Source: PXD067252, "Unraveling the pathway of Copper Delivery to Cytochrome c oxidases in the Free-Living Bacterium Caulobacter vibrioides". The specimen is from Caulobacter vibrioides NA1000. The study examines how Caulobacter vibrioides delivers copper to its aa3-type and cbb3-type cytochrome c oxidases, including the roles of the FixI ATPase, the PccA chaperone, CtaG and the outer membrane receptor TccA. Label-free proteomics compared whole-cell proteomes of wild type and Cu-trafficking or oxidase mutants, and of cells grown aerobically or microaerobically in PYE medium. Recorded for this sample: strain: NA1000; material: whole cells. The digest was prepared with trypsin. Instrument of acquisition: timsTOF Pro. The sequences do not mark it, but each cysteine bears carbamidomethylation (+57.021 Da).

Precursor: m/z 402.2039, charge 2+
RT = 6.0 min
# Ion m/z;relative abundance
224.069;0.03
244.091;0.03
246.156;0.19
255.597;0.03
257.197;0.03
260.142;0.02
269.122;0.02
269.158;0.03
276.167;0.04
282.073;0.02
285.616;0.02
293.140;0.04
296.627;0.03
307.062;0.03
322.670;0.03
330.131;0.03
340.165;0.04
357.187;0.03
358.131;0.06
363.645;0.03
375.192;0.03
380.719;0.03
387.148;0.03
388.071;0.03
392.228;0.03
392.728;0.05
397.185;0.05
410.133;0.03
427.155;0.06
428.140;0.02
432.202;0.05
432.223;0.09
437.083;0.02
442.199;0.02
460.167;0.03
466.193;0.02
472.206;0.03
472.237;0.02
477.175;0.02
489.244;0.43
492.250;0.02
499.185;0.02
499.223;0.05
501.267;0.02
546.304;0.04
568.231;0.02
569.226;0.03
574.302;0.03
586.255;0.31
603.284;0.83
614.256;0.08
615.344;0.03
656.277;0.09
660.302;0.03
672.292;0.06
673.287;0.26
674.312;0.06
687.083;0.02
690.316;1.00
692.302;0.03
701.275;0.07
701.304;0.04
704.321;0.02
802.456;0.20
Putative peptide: LSNGGEAR
Posterior probability: 99%
Mods: none
Explained intensity: 62%
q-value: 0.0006
Organism: Caulobacter vibrioides
Neutral mass: 802.393 Da
Marked peaks: {"244.09": "internal-GGE", "246.16": "y2", "293.14": "y6-18^2", "357.19": "y3-18", "375.19": "y3", "432.22": "y4", "472.21": "y5-17", "489.24": "y5", "586.26": "y6-17", "603.28": "y6", "673.29": "y7-17", "690.32": "y7"}